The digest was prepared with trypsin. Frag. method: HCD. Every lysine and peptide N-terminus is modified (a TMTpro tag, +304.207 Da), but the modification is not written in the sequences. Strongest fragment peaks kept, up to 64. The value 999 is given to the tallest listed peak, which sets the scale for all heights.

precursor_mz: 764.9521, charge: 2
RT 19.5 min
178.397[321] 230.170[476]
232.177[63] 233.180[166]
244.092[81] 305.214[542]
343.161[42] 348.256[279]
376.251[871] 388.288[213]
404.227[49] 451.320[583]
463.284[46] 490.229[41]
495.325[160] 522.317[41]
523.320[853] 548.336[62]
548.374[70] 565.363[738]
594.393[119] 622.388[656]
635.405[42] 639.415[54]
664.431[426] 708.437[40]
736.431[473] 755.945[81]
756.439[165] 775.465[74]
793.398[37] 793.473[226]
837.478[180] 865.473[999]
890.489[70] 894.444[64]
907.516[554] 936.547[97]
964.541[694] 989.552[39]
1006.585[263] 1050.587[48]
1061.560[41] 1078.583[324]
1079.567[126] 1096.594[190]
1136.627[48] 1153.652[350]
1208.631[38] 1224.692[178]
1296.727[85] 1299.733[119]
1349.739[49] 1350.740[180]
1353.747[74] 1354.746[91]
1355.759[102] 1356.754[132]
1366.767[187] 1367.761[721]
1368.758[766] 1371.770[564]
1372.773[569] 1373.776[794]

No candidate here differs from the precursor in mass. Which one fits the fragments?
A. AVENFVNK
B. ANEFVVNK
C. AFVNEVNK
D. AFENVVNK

Selected: C, AFVNEVNK.

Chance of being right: 0.99
Fragment ions: 865.473: b5, 376.251: b1, 523.320: b2, 565.363: y2, 964.541: b6, 622.388: b3, 451.320: y1, 907.516: y5, 305.214: cleaved tag, 736.431: b4, 664.431: y3, 1153.652: y7, 1078.583: b7, 348.256: a1, 1006.585: y6, 793.473: y4, 837.478: a5, 756.439: precursor-NH3++, 495.325: a2, 594.393: a3, 936.547: a6, 244.092: NE internal, 755.945: precursor-H2O++, 775.465: y4-H2O, 890.489: y5-NH3, 548.336: y2-NH3, 1136.627: y7-NH3, 1050.587: a7, 343.161: VNE internal, 1061.560: b7-NH3, 490.229: FVNE internal, 708.437: a4, 989.552: y6-NH3